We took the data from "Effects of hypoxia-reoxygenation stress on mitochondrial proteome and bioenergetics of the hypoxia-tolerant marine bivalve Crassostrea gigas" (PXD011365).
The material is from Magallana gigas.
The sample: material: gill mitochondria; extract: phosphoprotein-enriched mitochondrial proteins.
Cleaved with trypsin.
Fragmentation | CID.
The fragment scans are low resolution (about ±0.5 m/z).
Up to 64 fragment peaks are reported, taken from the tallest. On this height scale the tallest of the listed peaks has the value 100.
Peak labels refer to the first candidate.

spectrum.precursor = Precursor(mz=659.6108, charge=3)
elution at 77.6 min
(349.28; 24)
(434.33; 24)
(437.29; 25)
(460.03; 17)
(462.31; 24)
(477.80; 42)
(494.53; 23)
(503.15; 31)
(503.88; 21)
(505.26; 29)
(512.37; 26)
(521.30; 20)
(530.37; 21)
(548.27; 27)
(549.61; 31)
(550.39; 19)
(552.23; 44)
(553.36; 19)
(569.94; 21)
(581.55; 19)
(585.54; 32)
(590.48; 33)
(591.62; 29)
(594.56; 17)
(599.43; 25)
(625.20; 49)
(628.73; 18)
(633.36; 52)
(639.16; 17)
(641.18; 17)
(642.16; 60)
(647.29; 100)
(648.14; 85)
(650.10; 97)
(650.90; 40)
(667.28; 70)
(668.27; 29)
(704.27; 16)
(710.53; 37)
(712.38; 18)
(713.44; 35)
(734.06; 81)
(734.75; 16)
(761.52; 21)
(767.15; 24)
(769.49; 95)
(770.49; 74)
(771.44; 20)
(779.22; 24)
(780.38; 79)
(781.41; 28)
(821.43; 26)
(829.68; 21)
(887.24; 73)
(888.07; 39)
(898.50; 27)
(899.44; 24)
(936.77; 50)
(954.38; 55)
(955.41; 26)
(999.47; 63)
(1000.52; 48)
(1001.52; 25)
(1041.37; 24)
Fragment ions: 437.29: y3 +FDR, 552.23: y4 +D, 667.28: y5 +D, 780.38: y6 +L, 954.38: y7 +C(pam), 1041.37: y8 +S, 521.30: y8^2+, 628.73: y10^2+ +NT, 599.43: b10^2+, 713.44: b12^2+ +LD, 512.37: b9^2+ or y8-H2O^2+, 704.27: b6-NH3 or b12-H2O^2+, 553.36: y4 13C, 668.27: y5 13C, 781.41: y6 13C, 955.41: y7 13C
Interpretation: WDHPGQNTSC(pam)LDDFDR
Probability correct: 90%
Chemical formula: C83H117N25O30S
Calculated monoisotopic mass: 1975.8119 Da
Precursor mass error: -0.7 ppm
Share of listed intensity explained: 23%
Backbone bonds with an ion: 7 of 15
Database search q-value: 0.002
Residues whose order the peaks leave open: W1-Q6, N7-T8, F14-R16